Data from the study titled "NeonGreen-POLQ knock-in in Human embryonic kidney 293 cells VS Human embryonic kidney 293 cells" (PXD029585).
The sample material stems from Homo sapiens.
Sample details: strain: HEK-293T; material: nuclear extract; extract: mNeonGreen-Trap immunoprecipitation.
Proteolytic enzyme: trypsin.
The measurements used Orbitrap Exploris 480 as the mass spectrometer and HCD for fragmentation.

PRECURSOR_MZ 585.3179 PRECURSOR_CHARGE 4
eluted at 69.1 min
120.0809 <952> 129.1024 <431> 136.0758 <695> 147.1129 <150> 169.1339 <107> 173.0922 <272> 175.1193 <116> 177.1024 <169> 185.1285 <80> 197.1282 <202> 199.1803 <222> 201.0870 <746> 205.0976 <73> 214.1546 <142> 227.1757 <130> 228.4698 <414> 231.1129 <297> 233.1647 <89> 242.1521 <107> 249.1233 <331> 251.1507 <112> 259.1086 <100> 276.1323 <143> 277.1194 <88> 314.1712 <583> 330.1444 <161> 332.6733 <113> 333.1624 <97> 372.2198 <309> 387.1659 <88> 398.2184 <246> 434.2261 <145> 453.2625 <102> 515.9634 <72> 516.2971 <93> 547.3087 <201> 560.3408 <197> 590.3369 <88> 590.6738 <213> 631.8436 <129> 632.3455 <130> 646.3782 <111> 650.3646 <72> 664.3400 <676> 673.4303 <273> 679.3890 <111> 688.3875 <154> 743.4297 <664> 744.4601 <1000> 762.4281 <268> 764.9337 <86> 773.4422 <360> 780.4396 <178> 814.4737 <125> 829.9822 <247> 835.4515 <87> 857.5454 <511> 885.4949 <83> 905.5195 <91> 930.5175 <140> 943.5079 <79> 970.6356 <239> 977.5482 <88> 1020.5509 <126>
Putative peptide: EFAGFQIGLLNKDLKPQTYR [90%]
Theoretical neutral mass: 2337.2481 Da
Error: -2.4 ppm
From protein: Integrator complex subunit 6-like (INTS6L, Q5JSJ4)
Location: 491-510
Taxon: Homo sapiens
Matched peaks:
immonium F 120.0809
immonium Y 136.0758
y5 664.3400
y13^2+ 773.4422
a2 249.1233
y14^2+ 829.9822
b3-18 330.1444
y11^2+ 688.3875
int(FAG) 276.1323
y10^2+ M+1 632.3455
y10^2+ 631.8436
y8 1020.5509
y1 175.1193
y5^2+ 332.6733
y11-18^2+ 679.3890
y7^2+ 453.2625
b2-18 259.1086
y13^3+ M+1 516.2971
y7 905.5195
b4-18 387.1659
b2 277.1194
y13-17^2+ 764.9337
y15-17^2+ 885.4949
y13^3+ 515.9634